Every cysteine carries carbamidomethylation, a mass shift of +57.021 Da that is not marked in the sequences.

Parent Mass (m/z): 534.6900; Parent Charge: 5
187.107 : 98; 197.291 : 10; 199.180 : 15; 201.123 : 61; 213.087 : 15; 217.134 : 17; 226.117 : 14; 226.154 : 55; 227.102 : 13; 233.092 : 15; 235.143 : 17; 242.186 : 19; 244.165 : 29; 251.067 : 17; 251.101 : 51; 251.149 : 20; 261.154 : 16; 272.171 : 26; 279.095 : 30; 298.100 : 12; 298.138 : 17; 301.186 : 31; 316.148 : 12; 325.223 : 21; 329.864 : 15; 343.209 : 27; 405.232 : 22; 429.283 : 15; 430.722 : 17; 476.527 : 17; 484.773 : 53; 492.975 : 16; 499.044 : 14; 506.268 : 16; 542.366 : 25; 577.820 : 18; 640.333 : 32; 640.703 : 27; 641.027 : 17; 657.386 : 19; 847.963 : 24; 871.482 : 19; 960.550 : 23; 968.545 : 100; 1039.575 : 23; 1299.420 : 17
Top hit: GDYDVTVPKVEGEIKAPDVDIKGPK
Match probability: 0.90
Close rivals: none in contention
Modified residues: none | Precursor mass error: +6.6 ppm | Share of listed intensity explained: 42% | Cleavages seen: 10 of 24
Marked peaks: 226.154 y2-H2O; 244.165 y2; 298.138 int. DVT-H2O; 301.186 y3; 316.148 int. DVT; 325.223 int. VPK; 429.283 y4; 484.773 y9++; 542.366 y5; 640.703 y18+++; 657.386 y6; 847.963 y16++; 871.482 y8; 960.550 y18++; 968.545 y9; 1039.575 y10

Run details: Source organism: Homo sapiens. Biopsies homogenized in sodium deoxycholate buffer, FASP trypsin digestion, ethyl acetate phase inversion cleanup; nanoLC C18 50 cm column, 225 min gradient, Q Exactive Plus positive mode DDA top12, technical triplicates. Experimental condition: material: colon mucosa biopsy (sigmoid); clinical group: ulcerative colitis (non-inflamed tissue); method: nanoLC C18, Q Exactive Plus, positive DDA, label-free. Peptides were generated by digestion with trypsin. Peptides were fragmented with HCD.